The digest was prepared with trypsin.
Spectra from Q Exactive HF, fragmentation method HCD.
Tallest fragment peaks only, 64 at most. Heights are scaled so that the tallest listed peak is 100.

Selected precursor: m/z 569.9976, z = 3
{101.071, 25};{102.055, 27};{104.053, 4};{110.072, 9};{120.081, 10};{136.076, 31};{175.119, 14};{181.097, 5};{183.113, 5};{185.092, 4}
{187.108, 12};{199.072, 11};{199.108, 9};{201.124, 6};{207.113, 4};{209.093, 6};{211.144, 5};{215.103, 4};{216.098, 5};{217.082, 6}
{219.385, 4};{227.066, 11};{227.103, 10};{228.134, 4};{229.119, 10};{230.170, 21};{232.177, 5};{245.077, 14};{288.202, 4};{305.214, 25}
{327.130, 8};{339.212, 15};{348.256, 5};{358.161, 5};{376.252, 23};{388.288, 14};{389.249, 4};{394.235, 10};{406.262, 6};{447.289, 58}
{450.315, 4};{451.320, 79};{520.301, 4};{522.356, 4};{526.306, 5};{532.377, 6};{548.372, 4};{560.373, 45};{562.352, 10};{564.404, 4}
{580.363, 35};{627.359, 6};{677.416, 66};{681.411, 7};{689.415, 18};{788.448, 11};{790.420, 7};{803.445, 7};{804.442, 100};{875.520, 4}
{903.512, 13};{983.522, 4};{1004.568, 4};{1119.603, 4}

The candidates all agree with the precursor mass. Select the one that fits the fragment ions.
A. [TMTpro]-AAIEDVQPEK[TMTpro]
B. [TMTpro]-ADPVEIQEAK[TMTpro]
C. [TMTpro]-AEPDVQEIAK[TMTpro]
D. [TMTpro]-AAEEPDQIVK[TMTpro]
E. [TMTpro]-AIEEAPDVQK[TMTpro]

The answer is A.

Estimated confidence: confident
Fragment assignments: 451.320 y1; 580.363 y2; 677.416 y3; 339.212 y3++; 376.252 b1; 447.289 b2; 560.373 b3; 689.415 b4; 804.442 b5; 903.512 b6; 562.352 y2-H2O; 788.448 y4-NH3; 394.235 y4-H2O++; 348.256 a1; 532.377 a3; 875.520 a6; 187.108 int. DV-CO; 199.108 int. PE-CO; 209.093 int. PE-H2O; 215.103 int. DV; 217.082 int. ED-CO; 227.066 int. ED-H2O; 227.103 int. PE; 228.134 int. VQ; 245.077 int. ED; 358.161 int. IED; 101.071 imm(Q); 102.055 imm(E); 305.214 cleaved tag